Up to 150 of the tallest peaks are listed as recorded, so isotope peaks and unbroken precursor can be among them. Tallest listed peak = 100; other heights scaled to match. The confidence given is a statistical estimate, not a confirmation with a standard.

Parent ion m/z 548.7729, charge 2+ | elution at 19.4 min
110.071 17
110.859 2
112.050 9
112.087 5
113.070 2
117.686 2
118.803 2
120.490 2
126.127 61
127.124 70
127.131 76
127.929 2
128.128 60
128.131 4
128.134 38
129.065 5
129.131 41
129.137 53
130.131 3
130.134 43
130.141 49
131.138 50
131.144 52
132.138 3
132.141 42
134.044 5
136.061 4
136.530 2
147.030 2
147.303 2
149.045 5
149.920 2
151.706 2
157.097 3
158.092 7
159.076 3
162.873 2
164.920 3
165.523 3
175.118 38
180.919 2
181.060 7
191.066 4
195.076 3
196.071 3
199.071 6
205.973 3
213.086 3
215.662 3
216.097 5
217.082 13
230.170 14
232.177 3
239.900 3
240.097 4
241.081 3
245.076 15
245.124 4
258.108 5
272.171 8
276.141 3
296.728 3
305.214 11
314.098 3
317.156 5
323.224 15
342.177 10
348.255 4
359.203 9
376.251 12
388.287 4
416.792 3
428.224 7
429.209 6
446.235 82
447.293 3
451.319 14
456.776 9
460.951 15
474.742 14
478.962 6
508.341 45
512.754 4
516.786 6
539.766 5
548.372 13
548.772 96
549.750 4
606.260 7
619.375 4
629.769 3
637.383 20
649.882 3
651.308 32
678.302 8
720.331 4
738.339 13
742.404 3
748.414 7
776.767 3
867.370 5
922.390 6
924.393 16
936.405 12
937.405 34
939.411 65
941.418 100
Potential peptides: {"[TMTpro]-AC[Carbamidomethyl]DSPSR": "likely"}
Identified fragments: 112.087 is immonium R-NH3 | 126.127 is reporter | 127.124 is reporter | 127.131 is reporter | 128.128 is reporter | 128.131 is reporter | 128.134 is reporter | 129.131 is reporter | 129.137 is reporter | 130.131 is reporter | 130.134 is reporter | 130.141 is reporter | 131.138 is reporter | 131.144 is reporter | 132.138 is reporter | 132.141 is reporter | 158.092 is y1-NH3 | 175.118 is y1 | 245.124 is y2-NH3 | 305.214 is cleaved tag | 342.177 is y3-NH3 | 348.255 is a1 | 359.203 is y3 | 376.251 is b1 | 428.224 is y4-H2O | 429.209 is y4-NH3 | 446.235 is y4 | 539.766 is prec-H2O++ | 548.772 is prec++ | 651.308 is b3 | 720.331 is b4-H2O | 738.339 is b4

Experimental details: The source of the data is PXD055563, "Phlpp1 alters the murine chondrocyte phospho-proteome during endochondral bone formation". Material from Mus musculus was analysed. Sample conditions: material: chondrocytes; extract: total protein (unenriched); fraction: 01. Digestion protease: trypsin. Data were collected on Orbitrap Fusion Lumos.